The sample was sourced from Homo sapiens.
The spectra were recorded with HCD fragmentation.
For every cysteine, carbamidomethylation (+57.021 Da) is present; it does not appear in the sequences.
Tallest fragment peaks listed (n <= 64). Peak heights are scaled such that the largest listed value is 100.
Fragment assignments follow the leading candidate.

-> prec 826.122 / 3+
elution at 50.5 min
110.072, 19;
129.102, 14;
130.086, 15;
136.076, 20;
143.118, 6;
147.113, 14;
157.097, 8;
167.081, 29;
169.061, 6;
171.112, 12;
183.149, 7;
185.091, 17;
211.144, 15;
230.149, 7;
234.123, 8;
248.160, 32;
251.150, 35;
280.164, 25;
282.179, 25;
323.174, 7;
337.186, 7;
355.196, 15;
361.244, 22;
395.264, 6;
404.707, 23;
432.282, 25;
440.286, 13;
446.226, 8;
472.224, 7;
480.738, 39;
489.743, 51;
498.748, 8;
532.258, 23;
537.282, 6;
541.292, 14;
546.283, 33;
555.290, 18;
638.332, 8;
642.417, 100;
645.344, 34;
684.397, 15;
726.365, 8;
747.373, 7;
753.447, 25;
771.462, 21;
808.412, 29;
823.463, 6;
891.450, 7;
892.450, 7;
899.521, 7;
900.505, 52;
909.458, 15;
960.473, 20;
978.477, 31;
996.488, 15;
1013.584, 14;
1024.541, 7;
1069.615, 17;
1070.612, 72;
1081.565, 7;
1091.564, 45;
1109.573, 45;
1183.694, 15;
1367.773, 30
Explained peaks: 147.113 = y1, 248.160 = y2, 361.244 = y3, 432.282 = y4, 642.417 = y6, 771.462 = y7, 900.505 = y8, 1013.584 = y9, 1070.612 = y10, 1183.694 = y11, 1367.773 = y13, 684.397 = y13^2, 251.150 = b2, 532.258 = b5, 645.344 = b6, 323.174 = b6^2, 808.412 = b7, 404.707 = b7^2, 909.458 = b8, 996.488 = b9, 498.748 = b9^2, 1109.573 = b10, 555.290 = b10^2, 129.102 = y1-H2O, 130.086 = y1-NH3, 230.149 = y2-H2O, 753.447 = y7-H2O, 891.450 = b8-H2O, 446.226 = b8-H2O^2, 978.477 = b9-H2O, 489.743 = b9-H2O^2, 1091.564 = b10-H2O, 546.283 = b10-H2O^2, 638.332 = b12-H2O^2, 143.118 = internal LG-CO, 157.097 = internal PS-CO, 167.081 = internal PS-H2O, 171.112 = internal LG, 183.149 = internal LP-CO, 185.091 = internal PS, 211.144 = internal LP, 282.179 = internal PLA, 355.196 = internal PSLG, 395.264 = internal PLAL, 110.072 = H immonium, 136.076 = Y immonium, 892.450 = b8-H2O 13C
Plausible peptides:
  LHGSHLYTSLPSLGLEQ(+0.98)PLALTK: 0.99
Elemental formula: C113H182N28O34
Monoisotopic mass: 2475.3373 Da
Matched intensity: 84%
Bonds covered: 17 of 22
Protein match: Transcription cofactor vestigial-like protein 4 (VGLL4, Q14135)
Residues: 115-137
Protein's organism: Homo sapiens
Residues the ladder does not order: L1-H2, G3-H5, P11-S12, P18-L19